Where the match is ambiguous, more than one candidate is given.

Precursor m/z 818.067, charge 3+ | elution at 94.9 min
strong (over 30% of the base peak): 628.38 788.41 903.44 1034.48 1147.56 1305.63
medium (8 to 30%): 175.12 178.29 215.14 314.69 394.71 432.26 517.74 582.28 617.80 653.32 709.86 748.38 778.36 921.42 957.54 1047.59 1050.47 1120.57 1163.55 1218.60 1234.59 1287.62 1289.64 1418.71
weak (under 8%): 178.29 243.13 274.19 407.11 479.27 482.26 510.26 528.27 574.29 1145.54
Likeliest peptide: ELDGLSYE(me)EIAAIMDC(cam)PVGTVR, 0.80; or ELDGLSYEE(me)IAAIMDC(cam)PVGTVR, 0.10
The peaks do not settle the modification site.
From protein: ECF RNA polymerase sigma-E factor (rpoE, P0AGB8) | Location: 150-171 | Measured neutral mass: 2451.179 Da
Explained peaks for the leading candidate:
1034.48 y9
903.44 y8
628.38 y6
788.41 y7
1305.63 b12
1147.56 y10
432.26 y4
1050.47 b9
1218.60 y11
517.74 y9^2
1289.64 y12
1234.59 b11
1163.55 b10
1418.71 b13
314.69 y6^2
215.14 a2
175.12 y1
778.36 b7
394.71 y7^2
1287.62 b12-H2O
921.42 b8
274.19 y2
510.26 b5-H2O
407.11 internal-MDC(cam)
1145.54 b10-H2O
574.29 y10^2
243.13 b2
528.27 b5

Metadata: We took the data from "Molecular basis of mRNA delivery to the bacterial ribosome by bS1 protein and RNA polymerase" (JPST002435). The sample under study is from Escherichia coli. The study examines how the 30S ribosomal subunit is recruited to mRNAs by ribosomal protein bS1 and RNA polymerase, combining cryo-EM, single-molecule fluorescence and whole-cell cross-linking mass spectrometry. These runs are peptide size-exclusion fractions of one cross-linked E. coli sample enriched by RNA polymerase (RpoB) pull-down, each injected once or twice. Sample conditions: fraction: peptide SEC fraction 7. Digestion enzyme: trypsin. Spectra were acquired by HCD fragmentation; the instrument was Orbitrap Fusion Lumos.